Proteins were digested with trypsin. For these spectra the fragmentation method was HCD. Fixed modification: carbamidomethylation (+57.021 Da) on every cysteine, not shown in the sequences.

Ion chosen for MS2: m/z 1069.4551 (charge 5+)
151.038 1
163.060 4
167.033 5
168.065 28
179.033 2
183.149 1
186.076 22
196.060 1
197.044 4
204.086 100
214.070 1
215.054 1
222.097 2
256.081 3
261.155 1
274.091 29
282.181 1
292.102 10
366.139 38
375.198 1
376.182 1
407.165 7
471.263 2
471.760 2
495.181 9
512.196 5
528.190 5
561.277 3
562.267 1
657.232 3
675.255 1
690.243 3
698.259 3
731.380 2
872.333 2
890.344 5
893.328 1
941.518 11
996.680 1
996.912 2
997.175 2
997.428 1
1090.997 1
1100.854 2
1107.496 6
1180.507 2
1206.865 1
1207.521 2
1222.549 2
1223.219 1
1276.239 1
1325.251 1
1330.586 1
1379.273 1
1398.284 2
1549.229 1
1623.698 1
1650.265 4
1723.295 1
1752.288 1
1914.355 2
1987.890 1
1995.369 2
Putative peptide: MHYDQSQPPYYNVTAM(ox)NVPIAVWNGGK with an N-glycan of about 2247 Da, composition not settled
Confidence: 0.90
Neutral mass: 5342.239 Da
Fragment annotation:
HexNAc-2H2O oxonium: 168.065
HexNAc-H2O oxonium: 186.076
HexNAc oxonium: 204.086
y3: 261.155
NeuAc-H2O oxonium: 274.091
PIA internal: 282.181
NeuAc oxonium: 292.102
HexHexNAc oxonium: 366.139
y4: 375.198
y9^2: 471.263
HexHexNAcFuc oxonium: 512.196
Hex2HexNAc oxonium: 528.190
y5: 561.277
HexHexNAcNeuAc oxonium: 657.232
b5: 675.255
y7: 731.380
b7-H2O: 872.333
b7: 890.344
y9: 941.518
Y4^3: 1276.239
b13: 1623.698
Y1^2: 1650.265
Y1+Fuc^2: 1723.295